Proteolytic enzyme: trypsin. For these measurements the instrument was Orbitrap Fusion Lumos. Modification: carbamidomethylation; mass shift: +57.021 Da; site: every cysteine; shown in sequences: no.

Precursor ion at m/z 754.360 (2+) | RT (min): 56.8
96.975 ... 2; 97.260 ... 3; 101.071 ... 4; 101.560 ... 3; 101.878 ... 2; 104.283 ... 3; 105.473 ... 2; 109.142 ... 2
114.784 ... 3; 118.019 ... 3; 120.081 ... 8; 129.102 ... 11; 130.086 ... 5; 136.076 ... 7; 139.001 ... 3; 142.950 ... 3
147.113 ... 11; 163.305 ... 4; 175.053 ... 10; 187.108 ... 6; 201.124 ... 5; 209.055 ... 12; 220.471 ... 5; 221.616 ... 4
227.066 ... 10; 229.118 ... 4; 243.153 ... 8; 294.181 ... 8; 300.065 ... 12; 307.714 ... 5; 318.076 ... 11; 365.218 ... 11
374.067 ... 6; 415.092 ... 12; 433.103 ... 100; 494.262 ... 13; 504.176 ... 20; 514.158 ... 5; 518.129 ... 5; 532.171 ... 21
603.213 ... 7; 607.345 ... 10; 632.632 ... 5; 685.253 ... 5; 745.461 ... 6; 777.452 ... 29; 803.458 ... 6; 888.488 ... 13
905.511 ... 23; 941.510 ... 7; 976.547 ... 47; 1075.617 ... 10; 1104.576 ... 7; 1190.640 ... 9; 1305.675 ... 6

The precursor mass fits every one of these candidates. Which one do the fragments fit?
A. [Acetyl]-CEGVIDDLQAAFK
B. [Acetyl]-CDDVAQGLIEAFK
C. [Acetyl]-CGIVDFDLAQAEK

Result: B, [Acetyl]-CDDVAQGLIEAFK. Count of matched b and y ions: 4 for A, 15 for B and 2 for C.

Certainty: very likely, 90%
Interpreted peaks:
101.071 imm(Q)
120.081 imm(F)
129.102 y1-18
130.086 y1-17
147.113 y1
175.053 a1
294.181 y2
300.065 b2-18
318.076 b2
365.218 y3
415.092 b3-18
433.103 b3
494.262 y4
504.176 a4
514.158 b4-18
532.171 b4
603.213 b5
607.345 y5
777.452 y7
888.488 y8-17
905.511 y8
976.547 y9
1075.617 y10
1190.640 y11
1305.675 y12